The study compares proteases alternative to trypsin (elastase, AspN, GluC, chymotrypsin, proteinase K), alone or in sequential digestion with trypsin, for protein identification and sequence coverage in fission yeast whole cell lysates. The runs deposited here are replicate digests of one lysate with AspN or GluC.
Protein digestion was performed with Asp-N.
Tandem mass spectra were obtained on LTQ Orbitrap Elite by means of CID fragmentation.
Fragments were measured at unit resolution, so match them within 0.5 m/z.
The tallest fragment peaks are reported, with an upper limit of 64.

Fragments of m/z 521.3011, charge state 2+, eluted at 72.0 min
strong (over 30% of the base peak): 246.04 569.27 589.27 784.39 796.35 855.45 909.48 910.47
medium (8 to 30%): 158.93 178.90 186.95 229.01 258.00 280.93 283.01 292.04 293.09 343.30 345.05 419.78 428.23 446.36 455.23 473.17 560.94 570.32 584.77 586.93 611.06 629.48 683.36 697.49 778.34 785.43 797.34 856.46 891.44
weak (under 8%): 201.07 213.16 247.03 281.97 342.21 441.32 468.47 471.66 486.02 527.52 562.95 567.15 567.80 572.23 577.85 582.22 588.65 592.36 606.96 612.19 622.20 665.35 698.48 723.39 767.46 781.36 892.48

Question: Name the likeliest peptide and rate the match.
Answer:
1) DAASKPLLLN: very strong

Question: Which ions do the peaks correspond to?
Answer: 158.93 -> a2+; 186.95 -> b2+; 229.01 -> y2-NH3+; 246.04 -> y2+; 258.00 -> b3+; 345.05 -> b4+; 428.23 -> y8++; 473.17 -> b5+; 569.27 -> y5+; 570.32 -> y5+ M+1; 665.35 -> b7-H2O+; 683.36 -> b7+; 697.49 -> y6+; 698.48 -> y6+ M+1; 767.46 -> y7-NH3+; 778.34 -> b8-H2O+; 784.39 -> y7+; 785.43 -> y7+ M+1; 796.35 -> b8+; 797.34 -> b8+ M+1; 855.45 -> y8+; 856.46 -> y8+ M+1; 891.44 -> b9-H2O+; 909.48 -> b9+; 910.47 -> b9+ M+1

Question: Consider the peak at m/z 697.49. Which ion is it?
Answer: The peak at m/z 697.49 comes from y6+, that is, the last 6 residues (KPLLLN), charge 1+.

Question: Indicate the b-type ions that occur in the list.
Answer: b2, b3, b4, b5, b7, b8 and b9.

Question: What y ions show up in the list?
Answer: y2, y5, y6, y7 and y8.

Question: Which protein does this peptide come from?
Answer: Probable electron transfer flavoprotein-ubiquinone oxidoreductase, mitochondrial (SPAC20G8.04c, P87111), residues 439 to 448.